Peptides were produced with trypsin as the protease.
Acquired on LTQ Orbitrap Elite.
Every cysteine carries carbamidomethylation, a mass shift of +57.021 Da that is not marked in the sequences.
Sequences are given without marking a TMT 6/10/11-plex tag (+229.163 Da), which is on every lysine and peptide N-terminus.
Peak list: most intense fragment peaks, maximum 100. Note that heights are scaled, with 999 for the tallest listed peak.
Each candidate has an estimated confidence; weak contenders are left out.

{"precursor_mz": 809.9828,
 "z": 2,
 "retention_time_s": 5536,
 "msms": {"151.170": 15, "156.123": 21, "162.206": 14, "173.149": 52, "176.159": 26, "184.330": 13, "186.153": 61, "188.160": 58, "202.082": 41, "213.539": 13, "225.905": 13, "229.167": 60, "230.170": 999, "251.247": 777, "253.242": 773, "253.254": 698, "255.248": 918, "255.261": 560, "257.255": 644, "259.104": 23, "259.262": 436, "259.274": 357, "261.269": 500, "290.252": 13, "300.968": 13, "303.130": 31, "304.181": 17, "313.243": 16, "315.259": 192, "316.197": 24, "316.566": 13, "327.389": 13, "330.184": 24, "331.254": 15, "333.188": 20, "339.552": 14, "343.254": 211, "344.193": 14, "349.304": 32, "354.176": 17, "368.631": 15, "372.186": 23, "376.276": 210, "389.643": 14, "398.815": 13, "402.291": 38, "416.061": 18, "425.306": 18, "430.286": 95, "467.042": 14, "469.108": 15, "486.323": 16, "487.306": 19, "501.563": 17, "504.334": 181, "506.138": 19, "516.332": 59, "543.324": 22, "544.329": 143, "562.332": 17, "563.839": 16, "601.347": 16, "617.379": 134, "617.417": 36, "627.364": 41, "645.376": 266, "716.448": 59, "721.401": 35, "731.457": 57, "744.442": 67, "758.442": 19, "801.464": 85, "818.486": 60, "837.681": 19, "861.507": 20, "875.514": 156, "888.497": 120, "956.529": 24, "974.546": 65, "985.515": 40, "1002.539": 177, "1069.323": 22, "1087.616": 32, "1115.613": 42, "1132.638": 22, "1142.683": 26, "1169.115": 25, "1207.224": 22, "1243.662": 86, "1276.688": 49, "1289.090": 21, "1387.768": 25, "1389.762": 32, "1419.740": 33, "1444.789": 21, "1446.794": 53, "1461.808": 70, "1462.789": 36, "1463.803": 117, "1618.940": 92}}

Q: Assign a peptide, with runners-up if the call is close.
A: LSNTVGSNIQK [0.99]

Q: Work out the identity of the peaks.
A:
  230.170 cleaved tag
  645.376 b4
  343.254 b1
  376.276 y1
  315.259 a1
  504.334 y2
  1002.539 b8
  875.514 y6
  544.329 b3
  617.379 a4
  888.497 b7
  430.286 b2
  1618.940 p
  801.464 b6
  744.442 b5
  974.546 a8
  818.486 y5
  516.332 a3
  716.448 a5
  731.457 y4
  1276.688 y10
  1115.613 b9
  627.364 b4-H2O
  985.515 b8-NH3
  402.291 a2
  617.417 y3
  303.130 internal-SNT
  259.104 internal-GSN
  372.186 internal-NTVG
  487.306 y2-NH3
  486.323 y2-H2O